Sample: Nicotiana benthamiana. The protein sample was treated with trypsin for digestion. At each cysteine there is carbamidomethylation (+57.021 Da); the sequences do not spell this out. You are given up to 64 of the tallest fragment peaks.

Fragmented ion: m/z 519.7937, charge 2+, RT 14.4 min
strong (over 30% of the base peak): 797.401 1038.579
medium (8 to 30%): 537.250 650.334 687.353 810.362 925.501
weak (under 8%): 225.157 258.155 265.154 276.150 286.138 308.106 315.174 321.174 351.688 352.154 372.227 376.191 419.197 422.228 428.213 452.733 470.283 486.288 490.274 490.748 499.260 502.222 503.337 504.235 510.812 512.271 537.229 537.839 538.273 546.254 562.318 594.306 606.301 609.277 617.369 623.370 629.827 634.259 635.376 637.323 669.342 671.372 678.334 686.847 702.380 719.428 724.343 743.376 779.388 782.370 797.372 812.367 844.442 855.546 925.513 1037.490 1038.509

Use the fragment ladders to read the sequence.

Precursor: m/z 519.7937; charge: 2+; neutral mass: 1037.573 Da.

y ladder, starting at 19.018 for water plus a proton, read from the C-terminus:
y? 321.174: +302.156 = an unread stretch
y? 422.228: +101.054 = T
y? 537.250: +115.022 = D
y? 650.334: +113.084 = L/I
y? 797.401: +147.067 = F
y? 925.501: +128.100 = K
Subtract the last y ion from the whole peptide (MH+): 113.08 = L/I

These steps get as far as LKFLDT<gap 302.156>, leaving the gaps open. I and L are not distinguished.

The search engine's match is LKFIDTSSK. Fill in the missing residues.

302.156: SSK, 302.159 by calculation
Peptide mass: 1037.576 Da (calculated).

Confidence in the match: secure
Assigned peaks: y3 (321.174) | y4 (422.228) | y5 (537.250) | y6 (650.334) | y7 (797.401) | y8 (925.501) | b5 (617.369) | y7-H2O (779.388) | b2-NH3 (225.157) | b3-NH3 (372.227) | precursor (1038.579)